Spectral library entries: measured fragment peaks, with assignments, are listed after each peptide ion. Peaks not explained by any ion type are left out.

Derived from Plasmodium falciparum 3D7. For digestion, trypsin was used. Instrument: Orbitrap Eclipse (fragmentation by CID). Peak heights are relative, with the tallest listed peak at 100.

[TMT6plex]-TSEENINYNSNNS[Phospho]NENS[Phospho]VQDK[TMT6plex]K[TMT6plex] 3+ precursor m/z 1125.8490
367.271 <100> (y2++)
376.276 <19> (y1+)
488.813 <14> (y4++)
538.348 <20> (y5++)
547.293 <13> (b3+)
572.859 <17> (y6-H3PO4++)
629.880 <24> (y7-H3PO4++)
676.335 <20> (b4+)
733.534 <25> (y2+)
751.423 <25> (y9-H3PO4++)
790.378 <23> (b5+)
800.412 <19> (y9++)
834.925 <21> (y10-H3PO4++)
903.462 <38> (b6+)
992.484 <13> (y13-H3PO4++)
1017.504 <31> (b7+)
1180.562 <37> (b8+)
1294.609 <39> (b9+)
1381.646 <13> (b10+)
1495.693 <23> (b11+)
1609.726 <23> (b12+)
1610.727 <26> (b12+ 13C)
1678.750 <23> (b13-H3PO4+)
Estimated probability: 0.99

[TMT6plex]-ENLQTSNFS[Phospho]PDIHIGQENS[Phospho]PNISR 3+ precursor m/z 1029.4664
667.334 <18> (y12-H3PO4++)
714.399 <10> (b4+)
716.323 <35> (y12++)
723.877 <33> (y13-H3PO4++)
764.355 <11> (y13-NH3++)
769.396 <12> (y7-H3PO4+)
772.865 <75> (y13++)
829.916 <34> (y15-H3PO4++)
847.921 <53> (b13-H3PO4++)
867.372 <12> (y7+)
870.397 <9> (y15-NH3++)
878.905 <75> (y15++)
896.910 <23> (b13++)
904.463 <38> (b14-H3PO4++)
932.976 <13> (b15-H3PO4++)
953.451 <25> (b14++)
978.411 <11> (y8-H2O+)
1016.522 <20> (b7+)
1061.526 <15> (b17-H3PO4++)
1083.520 <39> (y10-H3PO4+)
1110.517 <12> (b17++)
1118.548 <10> (b18-H3PO4++)
1163.592 <15> (b8+)
1181.495 <54> (y10+)
1196.601 <14> (y11-H3PO4+)
1202.047 <57> (b19-H3PO4++)
1232.613 <100> (b9-H3PO4+)
1294.581 <28> (y11+)
1364.134 <20> (b22-H3PO4++)
1413.126 <13> (b22++)
1444.693 <49> (b11-H3PO4+)
1448.136 <10> (b23-NH3++)
1542.669 <35> (b11+)
1557.780 <21> (b12-H3PO4+)
1655.751 <27> (b12+)
Estimated probability: 0.90
Lower-ranked matches: [TMT6plex]-ENLQTSNFS[Phospho]PDIHIGQENSPNIS[Phospho]R 0.05

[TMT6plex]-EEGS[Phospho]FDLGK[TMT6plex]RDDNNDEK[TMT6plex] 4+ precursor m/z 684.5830
230.170 <3> (tag ion)
376.276 <5> (y1+)
487.308 <2> (y2-H2O+)
488.255 <3> (b2+)
505.319 <17> (y2+)
550.293 <3> (y10+++)
587.988 <100> (y11+++)
614.299 <6> (b4-H3PO4+)
620.340 <3> (y3+)
629.970 <5> (b12+++)
675.354 <6> (y13+++)
675.688 <10> (y13+++ 13C)
717.368 <3> (y4-NH3+)
831.408 <2> (y5-NH3+)
848.432 <22> (y5+)
876.394 <49> (b6-H3PO4+)
963.460 <5> (y6+)
974.372 <7> (b6+)
Estimated probability: 0.99

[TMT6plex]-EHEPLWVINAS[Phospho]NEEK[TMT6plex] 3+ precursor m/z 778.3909
376.276 <22> (y1+)
418.229 <10> (b5++)
444.735 <6> (y6-H3PO4++)
496.274 <6> (b2+)
501.757 <12> (y7-H3PO4++)
505.319 <27> (y2+)
511.269 <56> (b6++)
550.746 <5> (y7++)
558.299 <7> (y8-H3PO4++)
560.804 <100> (b7++)
607.288 <12> (y8++)
616.351 <5> (y3-H2O+)
617.346 <56> (b8++)
625.315 <16> (b3+)
634.361 <13> (y3+)
674.367 <55> (b9++)
709.886 <54> (b10++)
731.373 <6> (y4-NH3+)
749.861 <5> (y10++)
801.417 <8> (b12-H3PO4++)
835.452 <16> (b5+)
854.929 <6> (y12++)
865.940 <9> (b13-H3PO4++)
888.464 <26> (y6-H3PO4+)
914.929 <23> (b13++)
930.462 <7> (b14-H3PO4++)
979.451 <18> (b14++)
986.443 <13> (y6+)
1002.507 <25> (y7-H3PO4+)
1021.532 <15> (b6+)
1083.457 <7> (y7-NH3+)
1100.484 <28> (y7+)
1115.589 <9> (y8-H3PO4+)
1120.601 <26> (b7+)
1213.569 <16> (y8+)
1233.685 <21> (b8+)
1312.637 <5> (y9+)
1347.727 <5> (b9+)
Estimated probability: 0.95